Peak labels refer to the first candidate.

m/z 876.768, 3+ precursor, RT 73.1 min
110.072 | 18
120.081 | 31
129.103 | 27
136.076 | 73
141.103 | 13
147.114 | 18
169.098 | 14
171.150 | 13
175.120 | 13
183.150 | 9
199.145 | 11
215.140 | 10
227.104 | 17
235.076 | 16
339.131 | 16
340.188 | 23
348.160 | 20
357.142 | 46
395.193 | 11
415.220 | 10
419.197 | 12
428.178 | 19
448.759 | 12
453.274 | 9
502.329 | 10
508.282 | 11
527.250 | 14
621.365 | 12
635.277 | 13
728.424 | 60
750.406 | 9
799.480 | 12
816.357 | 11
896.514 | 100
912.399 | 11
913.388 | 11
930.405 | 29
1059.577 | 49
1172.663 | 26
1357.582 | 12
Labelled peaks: 147.114 (y1 +K) | 502.329 (y4 +LLE) | 728.424 (y6 +PE) | 896.514 (y8 +PA) | 448.759 (y8 2+) | 1059.577 (y9 +Y) | 1172.663 (y10 +I) | 235.076 (b2 +M(ox)S) | 348.160 (b3 +I) | 419.197 (b4 +A) | 816.357 (b7 +SFY) | 930.405 (b8 +N) | 1357.582 (b13) | 129.103 (y1-H2O) | 912.399 (b8-H2O) | 913.388 (b8-NH3) | 141.103 (PA-CO internal) | 169.098 (PA internal) | 227.104 (PE internal) | 340.188 (PEL internal) | 357.142 (PGSD internal) | 395.193 (PAPE internal) | 428.178 (PGSDA internal) | 453.274 (PELL internal) | 508.282 (PAPEL internal) | 527.250 (PGSDAV internal) | 621.365 (PAPELL internal) | 120.081 (imm. F) | 136.076 (imm. Y)
Candidate peptides: {"M(ox)SIASFYNPGSDAVIYPAPELLEK": "weak, 50%", "M(ox)SLASFYNPGSDAVIYPAPELLEK": "weak, 50%"}
Neutral mass: 2627.282 Da

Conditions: Digest: trypsin. Frag. method: HCD.